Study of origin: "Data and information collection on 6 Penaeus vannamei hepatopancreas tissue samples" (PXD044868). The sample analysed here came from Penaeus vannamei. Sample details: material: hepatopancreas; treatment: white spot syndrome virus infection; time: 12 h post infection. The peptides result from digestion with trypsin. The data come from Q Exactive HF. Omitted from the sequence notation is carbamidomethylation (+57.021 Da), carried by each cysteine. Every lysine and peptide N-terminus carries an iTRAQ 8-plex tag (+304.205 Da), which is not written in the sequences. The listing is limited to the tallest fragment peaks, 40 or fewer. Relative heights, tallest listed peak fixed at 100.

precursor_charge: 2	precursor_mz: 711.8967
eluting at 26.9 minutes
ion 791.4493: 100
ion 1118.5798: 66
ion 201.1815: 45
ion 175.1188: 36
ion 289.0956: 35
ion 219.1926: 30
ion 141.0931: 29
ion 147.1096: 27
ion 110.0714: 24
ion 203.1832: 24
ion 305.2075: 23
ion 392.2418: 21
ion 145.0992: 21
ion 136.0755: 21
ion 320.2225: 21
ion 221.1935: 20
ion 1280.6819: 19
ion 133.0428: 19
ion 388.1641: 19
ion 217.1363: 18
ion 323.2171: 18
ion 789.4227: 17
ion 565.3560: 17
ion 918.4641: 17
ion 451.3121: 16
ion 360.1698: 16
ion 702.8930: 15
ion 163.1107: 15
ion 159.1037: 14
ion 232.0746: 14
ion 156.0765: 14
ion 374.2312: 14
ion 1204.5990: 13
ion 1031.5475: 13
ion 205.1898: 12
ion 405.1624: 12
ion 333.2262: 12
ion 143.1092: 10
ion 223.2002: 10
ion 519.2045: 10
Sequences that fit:
  SIEAVSQSAAR, probability 80%
Precursor neutral mass: 1421.779 Da
Assigned peaks: y1 at 175.1188 | b1 at 392.2418 | precursor-H2O++ at 702.8930 | y8 at 789.4227 | y9 at 918.4641 | y10 at 1031.5475